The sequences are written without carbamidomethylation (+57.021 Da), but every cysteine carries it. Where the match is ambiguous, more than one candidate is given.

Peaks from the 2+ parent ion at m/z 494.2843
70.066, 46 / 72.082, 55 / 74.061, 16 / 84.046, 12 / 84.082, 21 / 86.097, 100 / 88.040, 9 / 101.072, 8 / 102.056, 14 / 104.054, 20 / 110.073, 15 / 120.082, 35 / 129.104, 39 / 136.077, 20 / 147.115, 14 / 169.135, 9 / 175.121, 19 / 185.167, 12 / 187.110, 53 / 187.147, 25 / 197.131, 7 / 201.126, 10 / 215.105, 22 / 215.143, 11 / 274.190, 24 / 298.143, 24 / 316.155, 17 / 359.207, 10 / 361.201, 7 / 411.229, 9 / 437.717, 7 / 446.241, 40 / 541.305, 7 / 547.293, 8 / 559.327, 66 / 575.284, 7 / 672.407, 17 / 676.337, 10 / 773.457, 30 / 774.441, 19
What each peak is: 175.121: y1 +R; 359.207: y3 +PS; 446.241: y4 +S; 559.327: y5 +L; 672.407: y6 +I; 773.457: y7 +T; 215.105: b2 +DV; 316.155: b3 +T; 298.143: b3-H2O; 411.229: b4-H2O; 88.040: a1; 187.110: a2; 187.147: internal TI-CO; 197.131: internal TI-H2O; 201.126: internal VT; 215.143: internal TI; 70.066: imm(P); 72.082: imm(V); 74.061: imm(T); 86.097: imm(L/I)
ID: DVTILSPSR [high, 99%]
Molecular formula: C42H74N12O15; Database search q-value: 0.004; Source protein: Filamin-B (FLNB, O75369); Observed mass: 986.554 Da; Peptide ends: one end was not made by the enzyme; Order not fixed by the main ion series: D1-V2, P7-S8

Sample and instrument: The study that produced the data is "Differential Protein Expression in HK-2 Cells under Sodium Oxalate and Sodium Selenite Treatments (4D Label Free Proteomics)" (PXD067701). This sample is of Homo sapiens origin. Conditions of this sample: strain: HK-2; material: cells; treatment: sodium oxalate. Peptides were generated by digestion with trypsin. Tandem mass spectra were obtained on Q Exactive by means of HCD fragmentation.